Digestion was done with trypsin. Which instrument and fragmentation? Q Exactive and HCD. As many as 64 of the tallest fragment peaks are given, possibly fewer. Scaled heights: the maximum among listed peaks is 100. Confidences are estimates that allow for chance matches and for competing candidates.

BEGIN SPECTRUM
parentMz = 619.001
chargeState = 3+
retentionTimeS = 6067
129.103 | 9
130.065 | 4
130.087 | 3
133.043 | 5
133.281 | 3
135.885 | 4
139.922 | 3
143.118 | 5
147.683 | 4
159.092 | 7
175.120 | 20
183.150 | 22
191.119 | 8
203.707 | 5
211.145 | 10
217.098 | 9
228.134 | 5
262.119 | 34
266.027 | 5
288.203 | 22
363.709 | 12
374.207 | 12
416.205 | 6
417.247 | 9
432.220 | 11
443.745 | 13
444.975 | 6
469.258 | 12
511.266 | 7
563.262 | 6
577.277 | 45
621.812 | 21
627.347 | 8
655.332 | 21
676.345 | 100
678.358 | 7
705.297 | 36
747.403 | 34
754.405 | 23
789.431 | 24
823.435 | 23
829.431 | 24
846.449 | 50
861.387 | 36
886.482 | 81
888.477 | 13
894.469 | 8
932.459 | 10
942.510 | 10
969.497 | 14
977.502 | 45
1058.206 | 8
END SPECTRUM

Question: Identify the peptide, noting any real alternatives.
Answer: AFIHWVSQPLVC(cam)EIR
Conf.: probable
Competing matches: -

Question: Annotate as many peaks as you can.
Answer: [(676.35, "y5"), (886.48, "y7"), (577.28, "y4"), (789.43, "y6"), (754.41, "b6"), (183.15, "internal PL-CO"), (288.20, "y2"), (655.33, "b5"), (175.12, "y1"), (969.50, "b8"), (443.75, "y7 2+"), (469.26, "b4"), (211.15, "internal PL"), (417.25, "y3"), (191.12, "a2"), (159.09, "imm(W)"), (133.04, "imm(C(cam))")]

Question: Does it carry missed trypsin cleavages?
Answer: No site was missed.

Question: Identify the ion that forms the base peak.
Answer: The ion y5 gives the peak at m/z 676.345; it corresponds to the last 5 residues (VCEIR), charge 1+.

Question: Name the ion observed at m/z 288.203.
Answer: The ion at m/z 288.203 is y2, corresponding to the last 2 residues (IR), charge 1+.